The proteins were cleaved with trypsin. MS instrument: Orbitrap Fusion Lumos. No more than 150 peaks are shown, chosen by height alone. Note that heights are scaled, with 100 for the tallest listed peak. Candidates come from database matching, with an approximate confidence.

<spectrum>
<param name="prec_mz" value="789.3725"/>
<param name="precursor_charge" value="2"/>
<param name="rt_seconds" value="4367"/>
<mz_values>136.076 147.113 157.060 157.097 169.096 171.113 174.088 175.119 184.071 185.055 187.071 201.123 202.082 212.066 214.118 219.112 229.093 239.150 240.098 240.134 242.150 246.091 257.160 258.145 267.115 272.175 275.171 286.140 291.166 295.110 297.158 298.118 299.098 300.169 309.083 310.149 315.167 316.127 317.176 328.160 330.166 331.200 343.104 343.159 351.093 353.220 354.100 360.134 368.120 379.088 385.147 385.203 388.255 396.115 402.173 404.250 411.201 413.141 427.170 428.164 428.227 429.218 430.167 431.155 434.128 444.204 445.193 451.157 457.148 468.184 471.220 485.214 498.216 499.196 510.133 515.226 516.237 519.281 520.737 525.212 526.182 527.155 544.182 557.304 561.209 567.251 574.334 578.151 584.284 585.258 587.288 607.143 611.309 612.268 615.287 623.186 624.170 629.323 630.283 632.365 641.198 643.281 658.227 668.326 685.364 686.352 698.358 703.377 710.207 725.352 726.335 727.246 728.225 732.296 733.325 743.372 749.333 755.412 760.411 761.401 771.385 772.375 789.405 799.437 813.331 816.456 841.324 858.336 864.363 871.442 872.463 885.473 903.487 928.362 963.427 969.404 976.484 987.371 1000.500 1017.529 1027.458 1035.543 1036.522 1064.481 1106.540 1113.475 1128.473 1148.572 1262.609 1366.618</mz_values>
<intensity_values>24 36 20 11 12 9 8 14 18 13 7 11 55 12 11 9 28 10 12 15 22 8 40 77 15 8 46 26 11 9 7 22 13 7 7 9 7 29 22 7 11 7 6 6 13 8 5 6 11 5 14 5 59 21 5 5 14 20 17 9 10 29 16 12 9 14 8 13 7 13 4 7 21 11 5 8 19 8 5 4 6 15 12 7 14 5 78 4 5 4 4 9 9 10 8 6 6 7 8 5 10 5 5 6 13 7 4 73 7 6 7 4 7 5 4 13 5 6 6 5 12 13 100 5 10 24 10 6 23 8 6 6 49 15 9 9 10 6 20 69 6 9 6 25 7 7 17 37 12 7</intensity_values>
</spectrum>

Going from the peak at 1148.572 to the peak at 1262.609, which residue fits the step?
The spacing comes out at 114.037. That corresponds to asparagine (N), residue mass 114.043.

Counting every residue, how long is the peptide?
Residue count: 13.

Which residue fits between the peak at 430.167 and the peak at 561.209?
It works out to 131.042, which fits methionine (M) (residue mass 131.040).

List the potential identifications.
SNNNMNSIEWLQK
Assignment confidence: 99%

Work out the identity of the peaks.
574.334: y4, 258.145: y2-NH3, 703.377: y5, 1017.529: y8, 388.255: y3, 202.082: b2, 903.487: y7, 275.171: y2, 257.160: y2-H2O, 1148.572: y9, 147.113: y1, 316.127: b3, 229.093: int NN, 816.456: y6, 242.150: int LQ, 298.118: b3-H2O, 413.141: b4-NH3, 1000.500: y8-NH3, 184.071: b2-H2O, 430.167: b4, 561.209: b5, 685.364: y5-H2O, 299.098: b3-NH3, 185.055: b2-NH3, 544.182: b5-NH3, 1262.609: y10, 201.123: int SI, 330.166: int SIE, 428.227: int WLQ, 246.091: int NM, 272.175: int WL-CO, 174.088: a2, 300.169: int WL, 686.352: y5-NH3, 297.158: int NSI-H2O, 315.167: int NSI, 557.304: y4-NH3, 987.371: b9-NH3, 885.473: y7-H2O, 360.134: int NNM, 858.336: b8-NH3, 799.437: y6-NH3, 658.227: b6-NH3, 402.173: a4

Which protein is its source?
Cytochrome c oxidase subunit 1 (Q2TIG8, Cuerna striata), residues 242 to 254.